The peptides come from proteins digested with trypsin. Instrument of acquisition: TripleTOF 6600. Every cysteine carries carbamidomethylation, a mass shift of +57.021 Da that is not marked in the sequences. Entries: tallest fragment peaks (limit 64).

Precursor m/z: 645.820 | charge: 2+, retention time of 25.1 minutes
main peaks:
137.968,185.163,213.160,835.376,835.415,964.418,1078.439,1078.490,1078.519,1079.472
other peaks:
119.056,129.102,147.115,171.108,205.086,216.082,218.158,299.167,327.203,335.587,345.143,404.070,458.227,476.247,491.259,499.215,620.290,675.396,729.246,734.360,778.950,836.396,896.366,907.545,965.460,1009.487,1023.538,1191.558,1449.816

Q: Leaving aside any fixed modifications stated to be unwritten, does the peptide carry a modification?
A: None.

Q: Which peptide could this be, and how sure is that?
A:
* VINETNESWAK [0.99]

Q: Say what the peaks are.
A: y1-18 129.10, y1 147.12, a2 185.16, b2 213.16, y2 218.16, b3 327.20, int. NET 345.14, int. INET 458.23, y4 491.26, y5 620.29, y6 734.36, y7 835.38, y8 964.42, y9 1078.49, y10 1191.56

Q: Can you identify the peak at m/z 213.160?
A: m/z 213.160 is assigned as b2, that is, the first 2 residues (VI), charge 1+.

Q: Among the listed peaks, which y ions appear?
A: y1, y2, y4, y5, y6, y7, y8, y9 and y10.

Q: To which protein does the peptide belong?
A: inorganic diphosphatase (VitviT2T_003817, A0ABY9BNE1), residues 261 to 271; it is shared, with other genes numbering 2.